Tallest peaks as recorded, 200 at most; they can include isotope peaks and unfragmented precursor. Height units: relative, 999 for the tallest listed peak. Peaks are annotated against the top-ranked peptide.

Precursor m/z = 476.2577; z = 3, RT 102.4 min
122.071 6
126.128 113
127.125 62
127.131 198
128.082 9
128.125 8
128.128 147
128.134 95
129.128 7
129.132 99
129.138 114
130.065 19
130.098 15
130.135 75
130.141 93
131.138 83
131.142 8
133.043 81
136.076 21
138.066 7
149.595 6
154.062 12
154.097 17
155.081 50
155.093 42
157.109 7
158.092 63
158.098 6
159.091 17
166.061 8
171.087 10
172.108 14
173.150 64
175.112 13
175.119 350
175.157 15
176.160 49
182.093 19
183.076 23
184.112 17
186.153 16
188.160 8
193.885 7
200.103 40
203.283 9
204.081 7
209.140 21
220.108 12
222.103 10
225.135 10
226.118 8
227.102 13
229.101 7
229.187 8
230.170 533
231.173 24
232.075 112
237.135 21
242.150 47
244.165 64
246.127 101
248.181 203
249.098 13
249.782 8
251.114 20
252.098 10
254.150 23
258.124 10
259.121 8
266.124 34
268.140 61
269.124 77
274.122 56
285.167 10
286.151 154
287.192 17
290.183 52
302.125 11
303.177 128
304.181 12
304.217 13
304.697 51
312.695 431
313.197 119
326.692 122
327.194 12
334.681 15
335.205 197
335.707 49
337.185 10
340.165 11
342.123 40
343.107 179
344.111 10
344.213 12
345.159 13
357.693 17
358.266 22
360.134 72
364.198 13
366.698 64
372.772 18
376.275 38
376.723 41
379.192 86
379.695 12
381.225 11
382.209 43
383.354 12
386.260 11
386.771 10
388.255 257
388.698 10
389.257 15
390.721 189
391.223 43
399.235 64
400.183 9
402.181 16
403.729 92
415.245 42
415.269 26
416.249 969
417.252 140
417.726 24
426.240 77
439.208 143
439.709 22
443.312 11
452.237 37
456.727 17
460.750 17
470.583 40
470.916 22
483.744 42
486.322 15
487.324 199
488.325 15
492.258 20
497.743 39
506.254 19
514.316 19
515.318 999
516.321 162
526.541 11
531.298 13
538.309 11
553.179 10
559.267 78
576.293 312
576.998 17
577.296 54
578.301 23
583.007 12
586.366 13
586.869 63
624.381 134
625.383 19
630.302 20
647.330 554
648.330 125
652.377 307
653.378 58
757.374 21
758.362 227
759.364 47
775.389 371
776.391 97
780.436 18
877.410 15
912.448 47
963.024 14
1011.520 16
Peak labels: 126.128 reporter, 127.125 reporter, 127.131 reporter, 128.125 reporter, 128.128 reporter, 128.134 reporter, 129.128 reporter, 129.132 reporter, 129.138 reporter, 130.135 reporter, 130.141 reporter, 131.138 reporter, 131.142 reporter, 133.043 imm C(cam), 157.109 y1-H2O, 158.092 y1-NH3, 159.091 imm W, 172.108 internal QA-CO, 175.119 y1, 200.103 internal QA, 204.081 internal AC[Carbamidomethyl]-CO, 209.140 internal VH-CO, 230.170 whole tag, 231.173 whole tag+i, 232.075 internal AC[Carbamidomethyl], 237.135 internal VH, 242.150 internal LQ, 246.127 internal C[Carbamidomethyl]L-CO, 266.124 internal HQ, 274.122 internal C[Carbamidomethyl]L, 285.167 y2-H2O, 286.151 y2-NH3, 303.177 y2, 304.181 y2+i, 326.692 b3^2, 327.194 b3^2+i, 345.159 internal AC[Carbamidomethyl]L, 360.134 internal QAC[Carbamidomethyl], 382.209 b4-NH3^2, 388.255 a1, 389.257 a1+i, 390.721 b4^2, 391.223 b4^2+i, 399.235 y3-NH3, 402.181 internal C[Carbamidomethyl]LQ, 416.249 b1, 417.252 b1+i, 417.726 b5-NH3^2, 426.240 b5^2, 456.727 y7^2, 470.583 parent-NH3^3, 470.916 parent-NH3^3+i, 487.324 a2, 488.325 a2+i, 497.743 b6-NH3^2, 506.254 b6^2, 515.318 b2, 516.321 b2+i, 559.267 y4-NH3, 576.293 y4, 577.296 y4+i, 578.301 y4+2i, 624.381 a3, 625.383 a3+i, 630.302 y5-NH3, 647.330 y5, 648.330 y5+i, 652.377 b3, 653.378 b3+i, 758.362 y6-NH3, 759.364 y6-NH3+i, 775.389 y6, 776.391 y6+i, 780.436 b4, 912.448 y7
Best candidate: [TMT6plex]-WVHQAC[Carbamidomethyl]LQR (very strong)
PTMs: a TMT 6/10/11-plex tag on the N-terminus and carbamidomethylation on C6 | Calculated monoisotopic mass: 1425.7502 Da | Bond coverage: 8 of 8 | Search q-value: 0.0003

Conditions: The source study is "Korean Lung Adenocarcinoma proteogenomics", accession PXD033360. This one is from Homo sapiens. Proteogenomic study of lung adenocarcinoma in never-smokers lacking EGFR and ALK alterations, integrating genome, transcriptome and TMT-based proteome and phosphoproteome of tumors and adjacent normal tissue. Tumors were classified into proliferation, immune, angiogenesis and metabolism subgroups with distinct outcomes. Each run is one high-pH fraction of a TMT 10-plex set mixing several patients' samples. Proteolysis was carried out with trypsin. How were the spectra acquired? On Q Exactive, using HCD.